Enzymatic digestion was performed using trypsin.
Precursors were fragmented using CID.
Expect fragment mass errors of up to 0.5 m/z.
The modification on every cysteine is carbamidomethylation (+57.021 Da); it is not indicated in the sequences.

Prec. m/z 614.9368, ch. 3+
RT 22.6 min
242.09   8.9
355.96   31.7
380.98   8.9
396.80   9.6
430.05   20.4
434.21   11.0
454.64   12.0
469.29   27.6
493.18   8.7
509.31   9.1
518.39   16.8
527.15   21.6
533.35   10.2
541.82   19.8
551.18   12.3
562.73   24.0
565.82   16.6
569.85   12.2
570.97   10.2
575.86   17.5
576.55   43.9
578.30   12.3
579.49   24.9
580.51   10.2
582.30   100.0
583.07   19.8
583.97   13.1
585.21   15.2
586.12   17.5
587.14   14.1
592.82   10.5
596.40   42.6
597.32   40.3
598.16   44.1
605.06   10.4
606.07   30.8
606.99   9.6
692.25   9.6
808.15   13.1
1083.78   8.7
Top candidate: KRHS[+79.9663]GDFGADAQGAMSK 80%
Ion assignments:
434.21,b8-H3PO4^2+
454.64,b7^2+
493.18,y5
527.15,b10-H3PO4^2+
541.82,y11^2+
562.73,b11-H3PO4^2+
576.55,b10^2+
582.30,precursor-H3PO4^3+
692.25,y7